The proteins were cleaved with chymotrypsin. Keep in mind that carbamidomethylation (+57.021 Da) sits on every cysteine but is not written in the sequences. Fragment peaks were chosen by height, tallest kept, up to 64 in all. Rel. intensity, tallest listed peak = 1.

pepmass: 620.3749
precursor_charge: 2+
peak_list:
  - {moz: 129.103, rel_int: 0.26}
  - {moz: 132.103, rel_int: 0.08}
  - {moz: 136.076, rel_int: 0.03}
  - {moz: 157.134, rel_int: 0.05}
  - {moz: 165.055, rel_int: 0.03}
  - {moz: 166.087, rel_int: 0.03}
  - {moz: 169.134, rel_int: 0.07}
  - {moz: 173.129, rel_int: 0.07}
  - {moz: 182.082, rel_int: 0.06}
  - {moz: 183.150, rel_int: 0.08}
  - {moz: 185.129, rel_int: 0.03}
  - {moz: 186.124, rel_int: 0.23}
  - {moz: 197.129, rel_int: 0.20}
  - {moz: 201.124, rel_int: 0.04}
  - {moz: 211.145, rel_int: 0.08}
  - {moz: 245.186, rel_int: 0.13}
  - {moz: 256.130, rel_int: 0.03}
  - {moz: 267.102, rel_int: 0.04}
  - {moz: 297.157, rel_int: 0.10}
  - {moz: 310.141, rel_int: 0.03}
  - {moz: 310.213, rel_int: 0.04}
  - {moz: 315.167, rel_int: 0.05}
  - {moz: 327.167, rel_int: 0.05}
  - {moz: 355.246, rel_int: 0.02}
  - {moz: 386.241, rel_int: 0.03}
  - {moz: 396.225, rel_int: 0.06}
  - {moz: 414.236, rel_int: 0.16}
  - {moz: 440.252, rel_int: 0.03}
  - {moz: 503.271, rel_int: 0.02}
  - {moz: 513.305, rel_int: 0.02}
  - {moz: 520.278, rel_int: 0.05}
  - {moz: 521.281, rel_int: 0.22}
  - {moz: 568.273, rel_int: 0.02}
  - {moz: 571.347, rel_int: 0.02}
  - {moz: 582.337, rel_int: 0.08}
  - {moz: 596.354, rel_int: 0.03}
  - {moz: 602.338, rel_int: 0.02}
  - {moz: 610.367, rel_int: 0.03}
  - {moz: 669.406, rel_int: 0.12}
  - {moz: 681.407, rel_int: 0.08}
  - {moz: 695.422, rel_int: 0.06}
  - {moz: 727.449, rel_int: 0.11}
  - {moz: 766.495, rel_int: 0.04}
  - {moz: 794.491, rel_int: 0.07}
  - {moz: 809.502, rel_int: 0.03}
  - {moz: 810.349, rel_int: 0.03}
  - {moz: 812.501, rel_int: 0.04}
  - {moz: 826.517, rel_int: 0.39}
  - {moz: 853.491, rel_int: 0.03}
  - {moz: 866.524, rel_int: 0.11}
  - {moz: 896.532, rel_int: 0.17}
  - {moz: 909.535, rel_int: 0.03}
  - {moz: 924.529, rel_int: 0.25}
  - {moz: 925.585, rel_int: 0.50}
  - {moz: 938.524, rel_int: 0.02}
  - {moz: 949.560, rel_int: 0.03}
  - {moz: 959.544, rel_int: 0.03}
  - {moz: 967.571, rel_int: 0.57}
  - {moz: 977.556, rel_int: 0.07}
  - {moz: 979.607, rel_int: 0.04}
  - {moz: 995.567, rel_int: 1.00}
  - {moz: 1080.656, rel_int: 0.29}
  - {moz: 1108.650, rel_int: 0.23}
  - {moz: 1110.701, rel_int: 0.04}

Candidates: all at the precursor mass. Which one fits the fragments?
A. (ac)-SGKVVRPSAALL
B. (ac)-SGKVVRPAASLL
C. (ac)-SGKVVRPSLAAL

The answer is (ac)-SGKVVRPSAALL, option A. How many b and y ions match? 15 for A, 13 for B and 12 for C.

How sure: 95%
Peaks accounted for:
132.103 → y1+
157.134 → AL-CO internal
185.129 → AL internal
186.124 → GK internal
245.186 → y2+
256.130 → PSA internal
297.157 → b3-H2O+
315.167 → b3+
327.167 → PSAA internal
355.246 → VVR internal
386.241 → a4+
396.225 → b4-H2O+
414.236 → b4+
440.252 → PSAAL internal
513.305 → b5+
571.347 → y6+
669.406 → b6+
727.449 → y7+
826.517 → y8+
853.491 → b8+
896.532 → a9+
924.529 → b9+
925.585 → y9+
967.571 → a10+
977.556 → b10-H2O+
995.567 → b10+
1080.656 → a11+
1108.650 → b11+
1110.701 → y11+